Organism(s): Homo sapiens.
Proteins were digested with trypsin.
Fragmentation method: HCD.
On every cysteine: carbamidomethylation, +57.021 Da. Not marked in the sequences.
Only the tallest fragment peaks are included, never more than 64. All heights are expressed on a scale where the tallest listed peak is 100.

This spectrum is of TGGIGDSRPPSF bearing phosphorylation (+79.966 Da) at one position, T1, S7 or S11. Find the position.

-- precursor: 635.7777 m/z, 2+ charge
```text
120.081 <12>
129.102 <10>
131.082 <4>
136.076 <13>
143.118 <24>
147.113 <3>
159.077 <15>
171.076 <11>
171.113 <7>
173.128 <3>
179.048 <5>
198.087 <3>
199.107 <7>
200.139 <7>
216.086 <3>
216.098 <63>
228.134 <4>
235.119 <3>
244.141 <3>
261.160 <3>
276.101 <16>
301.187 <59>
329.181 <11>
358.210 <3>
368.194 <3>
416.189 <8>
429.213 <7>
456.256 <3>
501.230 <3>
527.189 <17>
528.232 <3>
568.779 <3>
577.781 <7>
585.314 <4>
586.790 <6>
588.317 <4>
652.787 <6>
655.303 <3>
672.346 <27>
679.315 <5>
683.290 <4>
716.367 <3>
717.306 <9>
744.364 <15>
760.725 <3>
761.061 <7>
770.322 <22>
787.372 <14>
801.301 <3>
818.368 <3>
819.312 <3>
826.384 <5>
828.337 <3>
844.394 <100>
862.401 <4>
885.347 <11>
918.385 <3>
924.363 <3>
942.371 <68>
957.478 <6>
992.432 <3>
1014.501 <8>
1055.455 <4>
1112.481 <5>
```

Putting the modification on S11 matches y4 at 527.189, y5 at 683.290 and b8 at 744.364; putting it on S7 does not. With the modification on S11 there is a fit to b3 at 216.098, y6 at 770.322 and y8 at 942.371; with it on T1 there is not. The site turns out to be S11: TGGIGDSRPPS[Phospho]F.

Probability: 0.99
Marked peaks:
ion	m/z
y4	527.19
y5 +R	683.29
y6 +S	770.32
y7 +D	885.35
y8 +G	942.37
y9 +I	1055.46
y9²⁺	528.23
y10 +G	1112.48
b2 +TG	159.08
b3 +G	216.10
b4 +I	329.18
b6 +GD	501.23
b8 +SR	744.36
y4-H3PO4	429.21
y5-H3PO4	585.31
y6-H3PO4	672.35
y7-H3PO4	787.37
y8-H3PO4	844.39
y8-H2O	924.36
y9-H3PO4	957.48
y10-H3PO4	1014.50
b3-H2O	198.09
b5-H2O	368.19
a2	131.08
a4	301.19
a8	716.37
prec-H3PO4²⁺	586.79
int(GI-CO)	143.12
int(GI)	171.11
int(GGI)	228.13
int(SR)	244.14
int(GDSR)	416.19
immonium F	120.08